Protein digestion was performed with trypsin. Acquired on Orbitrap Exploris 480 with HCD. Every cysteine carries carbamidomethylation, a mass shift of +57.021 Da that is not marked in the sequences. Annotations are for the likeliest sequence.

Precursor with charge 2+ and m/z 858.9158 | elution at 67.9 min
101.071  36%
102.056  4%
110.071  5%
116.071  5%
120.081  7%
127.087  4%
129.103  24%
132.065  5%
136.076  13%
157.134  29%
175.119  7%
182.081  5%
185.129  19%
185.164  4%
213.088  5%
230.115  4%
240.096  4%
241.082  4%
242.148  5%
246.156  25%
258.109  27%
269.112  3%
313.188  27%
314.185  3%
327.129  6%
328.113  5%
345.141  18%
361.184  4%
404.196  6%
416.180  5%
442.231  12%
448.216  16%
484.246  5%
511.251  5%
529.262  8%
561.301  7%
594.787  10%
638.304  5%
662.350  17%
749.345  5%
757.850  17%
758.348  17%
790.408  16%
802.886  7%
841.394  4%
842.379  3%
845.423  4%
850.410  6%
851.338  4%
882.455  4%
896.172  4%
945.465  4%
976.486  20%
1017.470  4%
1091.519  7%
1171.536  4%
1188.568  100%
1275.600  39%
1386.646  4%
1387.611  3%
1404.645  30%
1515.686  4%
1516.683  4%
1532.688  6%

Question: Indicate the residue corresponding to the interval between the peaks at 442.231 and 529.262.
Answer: The interval measures 87.031 and matches serine (S), residue mass 87.032.

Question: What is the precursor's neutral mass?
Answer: 1715.817 Da, found by subtracting 1.00728 from the m/z and multiplying the difference by 2.

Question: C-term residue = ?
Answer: R = arginine.

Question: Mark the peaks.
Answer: y1 +R = 175.119, y2 +A = 246.156, y3 +D = 361.184, y4 +S = 448.216, y5 +L = 561.301, y6 +T = 662.350, y7 +Q = 790.408, y8 +W = 976.486, y9 +D = 1091.519, y10 +P = 1188.568, y10²⁺ = 594.787, y11 +S = 1275.600, y11²⁺ = 638.304, y12 +E = 1404.645, y13 +Q = 1532.688, b2 +AI = 185.129, b3 +Q = 313.188, b4 +E = 442.231, b5 +S = 529.262, y10-NH3 = 1171.536, y12-NH3 = 1387.611, y13-NH3 = 1515.686, y13-H2O²⁺ = 757.850, y13-NH3²⁺ = 758.348, b5-H2O = 511.251, a2 = 157.134, parent-NH3²⁺ = 850.410, internal-PD = 213.088, internal-QT = 230.115, internal-QE-H2O = 240.096, internal-IQ = 242.148, internal-QE = 258.109, internal-QES-H2O = 327.129, internal-QES = 345.141, imm. Q = 101.071, imm. E = 102.056, y13-NH3 iso1 = 1516.683

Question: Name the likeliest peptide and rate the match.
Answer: AIQESPDWQTLSDAR
Match probability: 0.99

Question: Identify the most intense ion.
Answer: The signal at m/z 1188.568 corresponds to y10, namely the last 10 residues (PDWQTLSDAR), charge 1+.

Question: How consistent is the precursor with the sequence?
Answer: Referenced to the computed m/z of 858.9130, the error is +3.2 ppm.

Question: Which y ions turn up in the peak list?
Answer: y1, y2, y3, y4, y5, y6, y7, y8, y9, y10, y11, y12 and y13.

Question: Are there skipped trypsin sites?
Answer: None were missed.